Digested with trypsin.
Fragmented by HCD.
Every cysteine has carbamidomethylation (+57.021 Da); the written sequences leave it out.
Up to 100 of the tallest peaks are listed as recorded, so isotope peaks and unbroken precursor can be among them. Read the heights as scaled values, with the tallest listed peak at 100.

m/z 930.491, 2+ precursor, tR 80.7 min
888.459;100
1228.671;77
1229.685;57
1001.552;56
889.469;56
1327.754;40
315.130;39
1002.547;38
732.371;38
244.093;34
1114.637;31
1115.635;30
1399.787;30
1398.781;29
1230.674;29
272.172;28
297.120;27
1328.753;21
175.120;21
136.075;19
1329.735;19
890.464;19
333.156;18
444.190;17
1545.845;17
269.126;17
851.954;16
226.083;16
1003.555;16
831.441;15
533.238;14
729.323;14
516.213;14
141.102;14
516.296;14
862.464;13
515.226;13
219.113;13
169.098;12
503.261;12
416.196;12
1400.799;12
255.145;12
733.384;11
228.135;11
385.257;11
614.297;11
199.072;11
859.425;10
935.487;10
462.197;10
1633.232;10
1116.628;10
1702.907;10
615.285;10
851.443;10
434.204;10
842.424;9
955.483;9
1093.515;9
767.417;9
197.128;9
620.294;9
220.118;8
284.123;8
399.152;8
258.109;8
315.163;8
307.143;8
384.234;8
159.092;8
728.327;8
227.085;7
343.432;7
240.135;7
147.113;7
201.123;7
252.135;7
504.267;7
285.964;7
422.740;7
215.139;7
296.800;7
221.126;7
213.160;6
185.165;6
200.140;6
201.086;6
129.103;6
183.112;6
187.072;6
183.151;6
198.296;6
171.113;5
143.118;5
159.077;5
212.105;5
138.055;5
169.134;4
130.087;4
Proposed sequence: ENAFAVNLIGVSEMLPR (99%)
Modifications: none
Theoretical neutral mass: 1858.9611 Da
Explained intensity: 67%
Bonds covered: 14 of 16
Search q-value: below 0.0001
Residues the ladder does not order: E1-N2, S12-E13
Peak assignments: 143.118 internal AV-28 | 171.113 internal AV | 175.120 y1 | 200.140 internal NL-28 | 219.113 internal AF | 226.083 b2-18 | 228.135 internal NL | 244.093 b2 | 255.145 y2-17 | 272.172 y2 | 297.120 b3-18 | 315.130 b3 | 333.156 internal NAF | 385.257 y3 | 434.204 a4 | 444.190 b4-18 | 462.197 b4 | 515.226 b5-18 | 516.213 b5-17 | 516.296 y4 | 533.238 b5 | 614.297 b6-18 | 615.285 b6-17 | 728.327 b7-18 | 729.323 b7-17 | 732.371 y6 | 831.441 y7 | 859.425 b8 | 888.459 y8 | 889.469 y8 M+1 | 955.483 b9-17 | 1001.552 y9 | 1002.547 y9 M+1 | 1003.555 y9 M+2 | 1114.637 y10 | 1115.635 y10 M+1 | 1228.671 y11 | 1229.685 y11 M+1 | 1327.754 y12 | 1328.753 y12 M+1 | 1398.781 y13 | 1399.787 y13 M+1 | 1400.799 y13 M+2 | 1545.845 y14